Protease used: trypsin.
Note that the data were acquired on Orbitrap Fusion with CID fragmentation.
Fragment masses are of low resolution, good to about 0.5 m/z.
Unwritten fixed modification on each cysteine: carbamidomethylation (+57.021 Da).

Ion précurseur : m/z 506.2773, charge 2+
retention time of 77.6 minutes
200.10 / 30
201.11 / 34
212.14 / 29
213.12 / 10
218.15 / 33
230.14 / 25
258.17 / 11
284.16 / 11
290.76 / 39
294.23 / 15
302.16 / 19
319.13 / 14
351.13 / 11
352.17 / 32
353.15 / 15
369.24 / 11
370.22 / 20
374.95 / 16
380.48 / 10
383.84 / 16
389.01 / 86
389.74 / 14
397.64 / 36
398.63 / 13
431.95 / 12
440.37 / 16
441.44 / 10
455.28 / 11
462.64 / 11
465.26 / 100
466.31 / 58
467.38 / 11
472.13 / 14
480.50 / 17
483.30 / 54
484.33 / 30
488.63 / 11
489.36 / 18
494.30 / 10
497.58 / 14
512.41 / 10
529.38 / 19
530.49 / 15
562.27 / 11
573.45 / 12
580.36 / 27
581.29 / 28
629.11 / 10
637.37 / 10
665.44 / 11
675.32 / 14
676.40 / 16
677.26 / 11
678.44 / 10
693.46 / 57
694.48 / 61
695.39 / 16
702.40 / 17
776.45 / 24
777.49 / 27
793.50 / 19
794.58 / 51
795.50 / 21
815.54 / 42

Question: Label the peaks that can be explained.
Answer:
mz,ion
218.15,y2 +QA
319.13,y3 +T
529.38,y5 +PL
212.14,b2 +NP
370.22,b4 +AS
483.30,b5 +L
580.36,b6 +P
693.46,b7 +L
794.58,b8 +T
200.10,y2-H2O
302.16,y3-NH3
352.17,b4-H2O
465.26,b5-H2O
676.40,b7-NH3
776.45,b8-H2O
777.49,b8-NH3
497.58,precursor-H2O^2
795.50,b8 13C

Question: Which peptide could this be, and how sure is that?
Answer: NPASLPLTQA
Assignment confidence: confident
Lower-ranked matches: none close

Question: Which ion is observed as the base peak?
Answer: m/z 465.26 = b5-H2O; the first 5 residues (NPASL), charge 1+ after loss of water.

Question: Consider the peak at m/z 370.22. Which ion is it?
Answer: For m/z 370.22, the assignment is b4: the first 4 residues (NPAS), charge 1+.